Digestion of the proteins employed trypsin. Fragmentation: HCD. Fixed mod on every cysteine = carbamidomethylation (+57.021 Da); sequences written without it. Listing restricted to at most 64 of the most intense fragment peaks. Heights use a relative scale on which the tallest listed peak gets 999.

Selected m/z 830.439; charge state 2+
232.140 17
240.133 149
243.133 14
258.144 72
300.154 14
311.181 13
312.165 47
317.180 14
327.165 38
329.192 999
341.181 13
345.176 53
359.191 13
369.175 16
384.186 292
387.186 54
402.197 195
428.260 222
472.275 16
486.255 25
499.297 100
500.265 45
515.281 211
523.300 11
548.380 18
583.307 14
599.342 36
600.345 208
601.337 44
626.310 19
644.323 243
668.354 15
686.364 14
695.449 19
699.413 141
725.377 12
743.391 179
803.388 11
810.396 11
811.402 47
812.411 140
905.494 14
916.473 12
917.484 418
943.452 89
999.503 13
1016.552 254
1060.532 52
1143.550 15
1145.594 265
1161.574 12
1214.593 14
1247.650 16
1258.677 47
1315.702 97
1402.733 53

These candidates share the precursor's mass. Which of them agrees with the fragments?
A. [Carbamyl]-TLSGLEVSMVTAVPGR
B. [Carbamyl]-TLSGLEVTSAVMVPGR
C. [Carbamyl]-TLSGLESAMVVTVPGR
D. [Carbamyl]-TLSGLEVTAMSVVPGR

A; [Carbamyl]-TLSGLEVSMVTAVPGR. Per candidate, the matched b and y ions number 20 for A, 15 for B, 13 for C and 15 for D.

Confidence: very high
Fragment ions:
y(2) +GR	232.140
y(3) +P	329.192
y(4) +V	428.260
y(5) +A	499.297
y(6) +T	600.345
y(7) +V	699.413
y(9) +SM	917.484
y(10) +V	1016.552
y(11) +E	1145.594
y(12) +L	1258.677
y(13) +G	1315.702
y(14) +S	1402.733
b(2) +[Carbamyl]-TL	258.144
b(3) +S	345.176
b(4) +G	402.197
b(5) +L	515.281
b(6) +E	644.323
b(7) +V	743.391
b(10) +SMV	1060.532
b(11) +T	1161.574
y(3)-H2O	311.181
y(3)-NH3	312.165
y(10)-NH3++	500.265
b(2)-H2O	240.133
b(3)-H2O	327.165
b(4)-H2O	384.186
b(6)-H2O	626.310
b(7)-H2O	725.377
b(8)-H2O	812.411
b(9)-H2O	943.452
a(3)	317.180
int(LE)	243.133
int(GLE)	300.154
int(SGLE)	387.186